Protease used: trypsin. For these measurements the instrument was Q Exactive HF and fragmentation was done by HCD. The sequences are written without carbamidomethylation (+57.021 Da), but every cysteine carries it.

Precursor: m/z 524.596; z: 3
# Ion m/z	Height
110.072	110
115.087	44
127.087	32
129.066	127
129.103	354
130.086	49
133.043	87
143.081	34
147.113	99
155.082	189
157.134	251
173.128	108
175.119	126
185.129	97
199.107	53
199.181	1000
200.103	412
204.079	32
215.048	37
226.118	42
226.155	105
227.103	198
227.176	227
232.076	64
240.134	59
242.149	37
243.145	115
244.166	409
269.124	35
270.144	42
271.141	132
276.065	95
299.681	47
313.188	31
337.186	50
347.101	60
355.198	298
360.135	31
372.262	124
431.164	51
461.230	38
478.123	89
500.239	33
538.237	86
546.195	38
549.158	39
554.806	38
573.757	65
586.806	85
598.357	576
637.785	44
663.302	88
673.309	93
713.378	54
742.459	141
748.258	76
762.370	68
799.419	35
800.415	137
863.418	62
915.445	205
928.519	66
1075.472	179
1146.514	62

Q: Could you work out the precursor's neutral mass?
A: Subtract 1.00728 from the m/z and multiply the result by 3: 1570.766 Da.

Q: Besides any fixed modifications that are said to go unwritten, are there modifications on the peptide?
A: No, nothing to report.

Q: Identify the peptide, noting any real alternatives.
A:
- LIAGAACDSDPEKPK [secure]

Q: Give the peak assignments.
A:
115.087 → int. AA-CO
129.066 → int. AG
129.103 → y1-H2O+
130.086 → y1-NH3+
133.043 → Imm-C(cam)
143.081 → int. AA
147.113 → y1+
157.134 → int. IA-CO
185.129 → int. IA
199.107 → int. PE-CO
199.181 → a2+
200.103 → int. AGA
204.079 → int. AC-CO
226.155 → y2-H2O+
227.103 → int. PE
227.176 → b2+
232.076 → int. AC
242.149 → y4-H2O++
244.166 → y2+
271.141 → int. AGAA
276.065 → int. CD
299.681 → y5++
313.188 → int. IAGA
337.186 → int. PEK-H2O
347.101 → int. ACD
355.198 → int. PEK
360.135 → int. GAAC
372.262 → y3+
478.123 → int. CDSD
538.237 → y9++
573.757 → y10++
598.357 → y5+
637.785 → y12++
673.309 → y13++
713.378 → y6+
800.415 → y7+
915.445 → y8+
1075.472 → y9+
1146.514 → y10+

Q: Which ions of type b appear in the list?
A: b2.

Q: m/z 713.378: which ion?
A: The ion y6+ accounts for m/z 713.378: the last 6 residues (DPEKPK), charge 1+.

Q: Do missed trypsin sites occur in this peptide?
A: Missed cleavages: none.